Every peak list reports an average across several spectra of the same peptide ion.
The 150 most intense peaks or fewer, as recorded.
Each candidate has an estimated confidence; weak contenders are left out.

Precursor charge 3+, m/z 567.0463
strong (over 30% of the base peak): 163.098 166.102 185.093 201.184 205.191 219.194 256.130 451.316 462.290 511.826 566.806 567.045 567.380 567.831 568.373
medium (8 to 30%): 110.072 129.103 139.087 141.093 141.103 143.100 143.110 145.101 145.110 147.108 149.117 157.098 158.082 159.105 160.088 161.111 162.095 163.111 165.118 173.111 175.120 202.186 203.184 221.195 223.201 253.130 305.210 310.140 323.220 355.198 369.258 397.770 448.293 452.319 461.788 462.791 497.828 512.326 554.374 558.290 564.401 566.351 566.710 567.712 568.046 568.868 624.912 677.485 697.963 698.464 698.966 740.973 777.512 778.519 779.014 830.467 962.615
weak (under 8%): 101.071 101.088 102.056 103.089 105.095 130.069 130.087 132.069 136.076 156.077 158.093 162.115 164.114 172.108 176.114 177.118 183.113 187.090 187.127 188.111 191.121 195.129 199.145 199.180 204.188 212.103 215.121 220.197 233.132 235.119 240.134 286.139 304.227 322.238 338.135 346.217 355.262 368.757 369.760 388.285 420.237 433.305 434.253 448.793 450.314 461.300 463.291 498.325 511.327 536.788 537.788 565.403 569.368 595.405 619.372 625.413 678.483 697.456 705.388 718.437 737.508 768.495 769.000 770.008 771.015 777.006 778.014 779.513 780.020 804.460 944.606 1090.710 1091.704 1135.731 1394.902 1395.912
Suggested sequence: (itraq8)-K(itraq8)GEVLIK(itraq8)
Certainty: secure
Mods: an iTRAQ 8-plex tag on the N-terminus, an iTRAQ 8-plex tag on K1 and an iTRAQ 8-plex tag on K7
Explained intensity: 29%
Order not fixed by the main ion series: none
Matched peaks:
102.056 immonium E
305.210 intact tag
369.258 b1^2
369.760 b1^2 13C
397.770 b2^2
433.305 y1-H2O
451.316 y1
452.319 y1 13C
462.290 b3^2
462.791 b3^2 13C
463.291 b3^2 13C2
511.826 b4^2
512.326 b4^2 13C
564.401 y2
565.403 y2 13C
567.045 parent^3
567.380 parent^3 13C
567.712 parent^3 13C2
568.046 parent^3 13C3
624.912 b6^2
625.413 b6^2 13C
677.485 y3
678.483 y3 13C
737.508 b1
777.512 b2-NH3
778.519 b2-NH3 13C
779.513 b2-NH3 13C2
944.606 y6-H2O
962.615 y6
1135.731 b5

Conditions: Sample species: Escherichia coli. Tandem mass spectra were obtained by HCD.